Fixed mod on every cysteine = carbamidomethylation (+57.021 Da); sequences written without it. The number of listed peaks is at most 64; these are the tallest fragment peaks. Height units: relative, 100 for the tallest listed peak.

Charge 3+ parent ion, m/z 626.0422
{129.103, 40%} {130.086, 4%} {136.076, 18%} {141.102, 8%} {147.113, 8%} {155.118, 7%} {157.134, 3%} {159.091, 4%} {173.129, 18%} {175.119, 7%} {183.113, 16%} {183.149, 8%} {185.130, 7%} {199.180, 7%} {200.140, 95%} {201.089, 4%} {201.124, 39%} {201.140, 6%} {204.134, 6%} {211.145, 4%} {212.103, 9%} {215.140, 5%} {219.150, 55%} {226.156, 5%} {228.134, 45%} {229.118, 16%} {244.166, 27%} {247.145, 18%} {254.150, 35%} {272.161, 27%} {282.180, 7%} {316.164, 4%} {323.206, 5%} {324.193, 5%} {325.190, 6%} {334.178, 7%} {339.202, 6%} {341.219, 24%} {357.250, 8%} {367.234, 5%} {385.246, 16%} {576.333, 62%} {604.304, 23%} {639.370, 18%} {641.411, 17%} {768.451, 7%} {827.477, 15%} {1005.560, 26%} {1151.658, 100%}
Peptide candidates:
* NLIASLIPNIADRAPIGK [0.90]
Modified residues: none | Precursor mass error: +5.6 ppm | Explained intensity: 69% | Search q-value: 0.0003 | From protein: Neutral ceramidase (Asah2, Q9JHE3) | Species: Mus musculus
Fragment matches: 147.113 -> y1, 204.134 -> y2, 641.411 -> y6, 827.477 -> y8, 1151.658 -> y11, 576.333 -> y11++, 768.451 -> y15++, 228.134 -> b2, 341.219 -> b3, 129.103 -> y1-H2O, 130.086 -> y1-NH3, 323.206 -> b3-H2O, 324.193 -> b3-NH3, 200.140 -> a2, 157.134 -> IA-CO internal, 173.129 -> SL-CO internal, 183.113 -> SL-H2O internal, 183.149 -> IP-CO internal, 185.130 -> IA internal, 201.124 -> SL internal, 211.145 -> IP internal, 212.103 -> PN internal, 254.150 -> IAS-H2O internal, 272.161 -> IAS internal, 282.180 -> API internal, 325.190 -> IPN internal, 339.202 -> APIG internal, 385.246 -> LIAS internal

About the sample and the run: The sample was obtained from Mus musculus. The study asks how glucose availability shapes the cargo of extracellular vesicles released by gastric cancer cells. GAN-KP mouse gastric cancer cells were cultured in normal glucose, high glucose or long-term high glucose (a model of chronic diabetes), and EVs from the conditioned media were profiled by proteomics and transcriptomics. Sample conditions: strain: GAN-KP gastric cancer cells; material: extracellular vesicles from conditioned medium. Protease for the digest: trypsin. The instrument was Q Exactive.